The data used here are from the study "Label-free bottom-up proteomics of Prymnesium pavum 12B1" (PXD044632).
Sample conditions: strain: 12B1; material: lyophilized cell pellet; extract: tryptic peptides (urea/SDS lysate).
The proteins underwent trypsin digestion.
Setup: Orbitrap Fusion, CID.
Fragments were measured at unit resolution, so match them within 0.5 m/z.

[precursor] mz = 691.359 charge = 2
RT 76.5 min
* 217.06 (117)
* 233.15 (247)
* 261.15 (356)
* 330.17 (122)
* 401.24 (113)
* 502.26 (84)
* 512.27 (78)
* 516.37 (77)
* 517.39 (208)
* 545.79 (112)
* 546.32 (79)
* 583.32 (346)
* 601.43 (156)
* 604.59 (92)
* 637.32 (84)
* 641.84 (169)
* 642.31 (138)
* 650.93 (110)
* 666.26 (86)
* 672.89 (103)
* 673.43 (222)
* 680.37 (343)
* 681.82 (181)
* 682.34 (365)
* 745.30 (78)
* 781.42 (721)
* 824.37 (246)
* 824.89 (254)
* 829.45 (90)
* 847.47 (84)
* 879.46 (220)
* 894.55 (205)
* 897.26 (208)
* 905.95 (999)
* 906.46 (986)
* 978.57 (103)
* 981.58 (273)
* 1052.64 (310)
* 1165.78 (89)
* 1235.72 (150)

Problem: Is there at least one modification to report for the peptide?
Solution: No modification to report.

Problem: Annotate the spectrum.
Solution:
y6: 781.42
p-H2O++: 682.34
b6-H2O or y10++: 583.32
y5: 680.37
y9: 1052.64
y8: 981.58
y4: 517.39
y7: 894.55
b6: 601.43
b11: 1235.72
b3: 330.17
b2: 217.06
b4: 401.24
y10: 1165.78
b8-H2O: 847.47

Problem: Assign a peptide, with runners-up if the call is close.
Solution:
  SEIASLTYEQIK - 0.99

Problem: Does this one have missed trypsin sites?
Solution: None.